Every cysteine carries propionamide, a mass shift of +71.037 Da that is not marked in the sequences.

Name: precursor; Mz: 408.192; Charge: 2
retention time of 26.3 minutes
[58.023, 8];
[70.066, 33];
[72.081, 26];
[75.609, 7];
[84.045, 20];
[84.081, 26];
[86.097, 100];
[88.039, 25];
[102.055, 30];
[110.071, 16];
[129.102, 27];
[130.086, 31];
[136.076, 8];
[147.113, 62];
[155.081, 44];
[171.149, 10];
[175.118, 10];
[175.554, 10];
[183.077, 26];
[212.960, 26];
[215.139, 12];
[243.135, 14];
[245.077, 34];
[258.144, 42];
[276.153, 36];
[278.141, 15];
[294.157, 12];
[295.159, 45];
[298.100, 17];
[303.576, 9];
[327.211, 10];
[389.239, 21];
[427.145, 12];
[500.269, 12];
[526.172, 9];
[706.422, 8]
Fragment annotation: 147.113 y1 +K, 276.153 y2 +E, 389.239 y3 +I, 183.077 b2 +[Gln->pyro-Glu]-QA, 298.100 b3 +D, 427.145 b4 +E, 129.102 y1-H2O, 130.086 y1-NH3, 258.144 y2-H2O, 500.269 y4-H2O, 84.045 a1, 155.081 a2, 215.139 int. EI-CO, 243.135 int. EI, 245.077 int. DE, 84.081 K-NH3 immonium, 86.097 L/I immonium, 88.039 D immonium, 102.055 E immonium
Candidate: [Gln->pyro-Glu]-QADEIEK
Est. probability: 98%
PTMs: cyclisation to pyroglutamate on the N-terminus; Calculated monoisotopic mass: 814.3709 Da; Matched intensity: 69%; Backbone bonds with an ion: 5 of 6; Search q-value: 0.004; Order not fixed by the main ion series: Q1-A2

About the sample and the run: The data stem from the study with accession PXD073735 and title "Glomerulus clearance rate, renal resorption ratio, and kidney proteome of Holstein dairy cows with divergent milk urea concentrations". Material from Bos taurus was analysed. Experimental condition: strain: German Holstein; material: kidney cortex and medulla; medium: total mixed ration, 15% crude protein. Peptides were generated by digestion with trypsin. The peptides were measured on Q Exactive HF.